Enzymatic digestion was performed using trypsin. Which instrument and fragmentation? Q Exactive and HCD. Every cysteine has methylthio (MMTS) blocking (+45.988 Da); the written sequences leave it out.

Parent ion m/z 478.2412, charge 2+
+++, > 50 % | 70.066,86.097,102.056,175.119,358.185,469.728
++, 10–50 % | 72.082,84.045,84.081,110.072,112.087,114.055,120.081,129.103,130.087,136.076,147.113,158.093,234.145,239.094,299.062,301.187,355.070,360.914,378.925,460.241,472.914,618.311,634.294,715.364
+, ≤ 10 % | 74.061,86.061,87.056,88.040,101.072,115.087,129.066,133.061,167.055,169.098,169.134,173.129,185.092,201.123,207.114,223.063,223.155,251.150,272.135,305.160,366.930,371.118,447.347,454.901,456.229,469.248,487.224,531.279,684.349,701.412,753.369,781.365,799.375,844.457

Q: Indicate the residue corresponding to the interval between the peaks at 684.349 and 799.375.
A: The separation is 115.026, consistent with aspartate (D) at residue mass 115.027.

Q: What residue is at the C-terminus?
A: Arginine (R).

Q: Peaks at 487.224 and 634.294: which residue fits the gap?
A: The step is 147.070; phenylalanine (F) has residue mass 147.068 and matches it.

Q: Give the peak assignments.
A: y1+ = 175.119; y5+ = 684.349; y6+ = 799.375; b2+ = 272.135; b4+ = 487.224; b5+ = 634.294; b6+ = 781.365; y1-NH3+ = 158.093; y2-NH3+ = 305.160; a3+ = 358.185; a6+ = 753.369; precursor-NH3++ = 469.728; T immonium = 74.061; N immonium = 87.056; D immonium = 88.040; R-NH3 immonium = 112.087; F immonium = 120.081

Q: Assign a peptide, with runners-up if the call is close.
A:
1. RDNTFFR: confident

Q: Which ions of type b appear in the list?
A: b2, b4, b5 and b6.

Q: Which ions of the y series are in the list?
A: y1, y5 and y6.